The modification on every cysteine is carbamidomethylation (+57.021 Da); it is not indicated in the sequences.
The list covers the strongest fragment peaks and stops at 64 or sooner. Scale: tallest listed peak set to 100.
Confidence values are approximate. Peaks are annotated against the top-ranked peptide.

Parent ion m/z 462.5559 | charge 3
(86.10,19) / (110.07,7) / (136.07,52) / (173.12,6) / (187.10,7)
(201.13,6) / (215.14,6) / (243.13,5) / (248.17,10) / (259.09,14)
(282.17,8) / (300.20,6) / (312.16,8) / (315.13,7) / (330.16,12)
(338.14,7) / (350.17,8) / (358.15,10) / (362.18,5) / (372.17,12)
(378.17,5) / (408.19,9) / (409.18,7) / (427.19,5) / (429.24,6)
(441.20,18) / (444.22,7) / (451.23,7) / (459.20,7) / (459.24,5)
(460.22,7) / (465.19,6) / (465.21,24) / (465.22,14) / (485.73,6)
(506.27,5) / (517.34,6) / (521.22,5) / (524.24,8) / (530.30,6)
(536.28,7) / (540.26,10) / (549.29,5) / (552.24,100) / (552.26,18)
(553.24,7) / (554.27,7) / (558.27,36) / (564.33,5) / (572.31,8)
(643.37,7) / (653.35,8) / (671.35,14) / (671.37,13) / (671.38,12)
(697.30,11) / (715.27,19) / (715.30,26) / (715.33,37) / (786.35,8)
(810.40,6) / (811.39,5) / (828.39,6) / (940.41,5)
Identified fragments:
86.10	imm L/I
136.07	imm Y
215.14	internal-LE-CO
243.13	internal-LE
330.16	internal-SLE
358.15	y6^2
372.17	internal-LEE
408.19	y3
429.24	b4
465.21	y4
540.26	b5-H2O
552.24	y5
558.27	b5
643.37	a6
653.35	b6-H2O
671.37	b6
697.30	y6-H2O
715.30	y6
828.39	y7
940.41	y8-NH3
Peptide: VSLEEIYSGCTK
Conf.: near certain
Close rivals: none found
Theoretical neutral mass: 1384.6544 Da
Error: -6.2 ppm
Matched intensity: 50%
Neutral mass: 1384.646 Da
Order not fixed by the main ion series: V1-E4, C10-K12

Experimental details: Source species: Homo sapiens. For digestion, trypsin was used. The data come from TripleTOF 5600.